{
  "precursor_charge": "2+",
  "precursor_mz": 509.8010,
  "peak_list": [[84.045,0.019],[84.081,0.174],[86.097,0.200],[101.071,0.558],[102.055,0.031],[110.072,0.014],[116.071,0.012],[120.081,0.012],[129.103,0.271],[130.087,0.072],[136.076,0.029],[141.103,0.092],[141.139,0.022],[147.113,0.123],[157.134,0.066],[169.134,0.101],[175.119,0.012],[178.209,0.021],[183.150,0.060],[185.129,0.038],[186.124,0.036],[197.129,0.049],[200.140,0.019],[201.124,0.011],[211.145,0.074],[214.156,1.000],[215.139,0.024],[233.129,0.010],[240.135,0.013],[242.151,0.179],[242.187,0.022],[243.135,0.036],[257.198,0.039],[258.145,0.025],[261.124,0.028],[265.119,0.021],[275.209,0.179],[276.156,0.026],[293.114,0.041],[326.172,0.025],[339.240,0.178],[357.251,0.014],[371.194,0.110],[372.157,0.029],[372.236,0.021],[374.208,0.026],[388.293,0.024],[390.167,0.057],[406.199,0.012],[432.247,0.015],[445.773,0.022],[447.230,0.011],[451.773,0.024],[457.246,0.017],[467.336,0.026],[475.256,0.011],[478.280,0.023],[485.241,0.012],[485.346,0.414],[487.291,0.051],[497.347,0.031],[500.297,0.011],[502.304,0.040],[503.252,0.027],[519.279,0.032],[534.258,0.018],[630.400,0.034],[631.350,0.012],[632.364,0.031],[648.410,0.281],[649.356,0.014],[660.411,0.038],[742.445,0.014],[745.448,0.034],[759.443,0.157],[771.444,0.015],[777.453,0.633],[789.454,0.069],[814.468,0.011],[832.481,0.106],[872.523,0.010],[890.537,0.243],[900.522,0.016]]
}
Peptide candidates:
1. (ac)-LQSYLPKK | more likely than not, 75%
2. (ac)-LQSYPLKK | less likely, 10%
3. (ac)-LSQYLPKK | less likely, 10%
These differ by one swap of neighbours.
Precursor neutral mass: 1017.587 Da
Annotation (best match):
  84.045 immonium Q-NH3
  84.081 immonium K-NH3
  86.097 immonium L/I
  101.071 immonium Q
  129.103 y(1)-H2O
  130.087 y(1)-NH3
  136.076 immonium Y
  147.113 y(1)
  257.198 y(2)-H2O
  275.209 y(2)
  339.240 int(LPK)
  371.194 b(3)
  374.208 int(YLP)
  467.336 y(4)-H2O
  485.346 y(4)
  502.304 int(YLPK)
  534.258 b(4)
  648.410 y(5)

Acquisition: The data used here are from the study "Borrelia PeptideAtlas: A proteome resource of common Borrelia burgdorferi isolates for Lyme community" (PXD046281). Sample origin: Borreliella burgdorferi. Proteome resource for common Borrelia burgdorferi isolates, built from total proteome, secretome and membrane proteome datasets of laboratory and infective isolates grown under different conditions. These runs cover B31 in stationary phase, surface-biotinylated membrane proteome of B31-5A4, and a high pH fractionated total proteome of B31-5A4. Cultured spirochetes; membrane proteins enriched by surface biotinylation, total proteome fractionated by high pH reversed-phase chromatography; tryptic digests analysed by LC-MS/MS (Q Exactive and other instruments). Sample details: run type: fraction series; strain: B31-5A4; extract: total proteome, high pH reversed-phase fractionation; fraction: fraction 3.